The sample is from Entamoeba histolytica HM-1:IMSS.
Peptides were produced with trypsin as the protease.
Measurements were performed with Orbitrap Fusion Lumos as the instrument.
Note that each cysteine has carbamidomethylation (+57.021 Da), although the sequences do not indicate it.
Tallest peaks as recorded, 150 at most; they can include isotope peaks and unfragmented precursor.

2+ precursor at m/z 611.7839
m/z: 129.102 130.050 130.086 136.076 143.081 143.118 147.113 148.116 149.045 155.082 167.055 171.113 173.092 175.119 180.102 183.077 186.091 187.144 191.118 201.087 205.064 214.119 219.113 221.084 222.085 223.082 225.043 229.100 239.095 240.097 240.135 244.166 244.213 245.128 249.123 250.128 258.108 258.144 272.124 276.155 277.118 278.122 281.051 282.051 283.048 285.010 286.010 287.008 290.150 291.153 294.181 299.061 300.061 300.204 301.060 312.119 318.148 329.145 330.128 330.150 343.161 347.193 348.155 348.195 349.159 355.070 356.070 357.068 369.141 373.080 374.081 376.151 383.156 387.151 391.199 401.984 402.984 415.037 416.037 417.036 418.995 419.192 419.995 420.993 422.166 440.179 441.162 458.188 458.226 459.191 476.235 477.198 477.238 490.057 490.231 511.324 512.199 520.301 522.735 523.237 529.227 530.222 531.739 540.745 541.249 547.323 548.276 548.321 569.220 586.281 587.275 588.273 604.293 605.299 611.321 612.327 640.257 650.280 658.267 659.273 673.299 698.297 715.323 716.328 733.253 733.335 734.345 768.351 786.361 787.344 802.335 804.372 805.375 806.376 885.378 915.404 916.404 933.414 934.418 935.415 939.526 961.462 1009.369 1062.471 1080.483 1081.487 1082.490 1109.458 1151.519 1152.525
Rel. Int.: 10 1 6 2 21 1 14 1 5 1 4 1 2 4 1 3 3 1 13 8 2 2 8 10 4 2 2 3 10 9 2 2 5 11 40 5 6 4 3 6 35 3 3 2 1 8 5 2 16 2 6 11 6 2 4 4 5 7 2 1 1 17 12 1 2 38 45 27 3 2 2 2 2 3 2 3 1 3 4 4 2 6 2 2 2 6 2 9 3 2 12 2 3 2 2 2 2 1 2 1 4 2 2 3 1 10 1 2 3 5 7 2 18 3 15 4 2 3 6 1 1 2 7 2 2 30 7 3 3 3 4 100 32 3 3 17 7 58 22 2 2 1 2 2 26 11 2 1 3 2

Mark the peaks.
147.113 = y1 +K, 276.155 = y2 +E, 347.193 = y3 +A, 476.235 = y4 +E, 604.293 = y5 +Q, 733.335 = y6 +E, 804.372 = y7 +A, 933.414 = y8 +E, 1080.483 = y9 +F, 540.745 = y9 2+, 1151.519 = y10 +A, 143.081 = b2 +AA, 290.150 = b3 +F, 419.192 = b4 +E, 490.231 = b5 +A, 129.102 = y1-H2O, 130.086 = y1-NH3, 258.144 = y2-H2O, 458.226 = y4-H2O, 586.281 = y5-H2O, 715.323 = y6-H2O, 786.361 = y7-H2O, 787.344 = y7-NH3, 915.404 = y8-H2O, 1062.471 = y9-H2O, 531.739 = y9-H2O 2+, 391.199 = a4, 173.092 = int. EA-CO, 183.077 = int. EA-H2O, 191.118 = int. AF-CO, 201.087 = int. EA, 219.113 = int. AF, 240.097 = int. EQ-H2O, 249.123 = int. FE-CO, 258.108 = int. EQ, 277.118 = int. FE, 312.119 = int. EAE-H2O, 329.145 = int. AEQ, 330.128 = int. EAE, 348.155 = int. AFE, 369.141 = int. EQE-H2O, 387.151 = int. EQE, 458.188 = int. EAEQ, 477.198 = int. FEAE, 148.116 = y1 isotope, 250.128 = int. FE-CO isotope, 278.122 = int. FE isotope, 291.153 = b3 isotope, 330.150 = int. AEQ isotope, 348.195 = y3 isotope, 349.159 = int. AFE isotope, 459.191 = int. EAEQ isotope, 477.238 = y4 isotope, 541.249 = y9 2+ isotope, 605.299 = y5 isotope, 716.328 = y6-H2O isotope, 734.345 = y6 isotope, 805.375 = y7 isotope, 806.376 = y7 2nd isotope, 916.404 = y8-H2O isotope, 934.418 = y8 isotope, 935.415 = y8 2nd isotope, 1081.487 = y9 isotope, 1082.490 = y9 2nd isotope, 1152.525 = y10 isotope

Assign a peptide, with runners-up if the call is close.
{"AAFEAEQEAEK": "99%"}

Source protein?
Uncharacterized protein (EHI_092080, C4LUX3), residues 264 to 274.

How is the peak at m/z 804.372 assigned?
m/z 804.372 = y7; the last 7 residues (AEQEAEK), charge 1+.

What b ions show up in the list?
b2, b3, b4 and b5.